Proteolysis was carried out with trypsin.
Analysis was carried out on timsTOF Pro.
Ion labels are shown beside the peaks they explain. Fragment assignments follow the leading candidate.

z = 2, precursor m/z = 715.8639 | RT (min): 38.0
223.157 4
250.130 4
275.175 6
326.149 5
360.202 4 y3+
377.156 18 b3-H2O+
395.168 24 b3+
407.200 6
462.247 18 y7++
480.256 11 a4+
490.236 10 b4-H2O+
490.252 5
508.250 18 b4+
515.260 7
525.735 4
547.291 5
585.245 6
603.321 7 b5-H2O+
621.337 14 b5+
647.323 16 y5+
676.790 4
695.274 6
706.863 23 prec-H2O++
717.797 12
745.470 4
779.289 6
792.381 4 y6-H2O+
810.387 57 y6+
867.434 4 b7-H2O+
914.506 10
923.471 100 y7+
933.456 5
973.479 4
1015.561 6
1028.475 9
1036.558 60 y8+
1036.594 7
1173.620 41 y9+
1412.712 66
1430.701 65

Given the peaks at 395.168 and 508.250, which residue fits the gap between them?
With a residue mass of 113.084, leucine or isoleucine (L/I) matches the gap of 113.082.

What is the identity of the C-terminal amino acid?
Arginine, R.

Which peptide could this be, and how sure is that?
* EQHIIYTWQGR | very high, 99%

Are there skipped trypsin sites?
None were missed.

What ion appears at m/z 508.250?
The peak at m/z 508.250 is b4+: the first 4 residues (EQHI), charge 1+.

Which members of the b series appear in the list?
b3, b4 and b5.

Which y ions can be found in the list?
y3, y5, y6, y7, y8 and y9.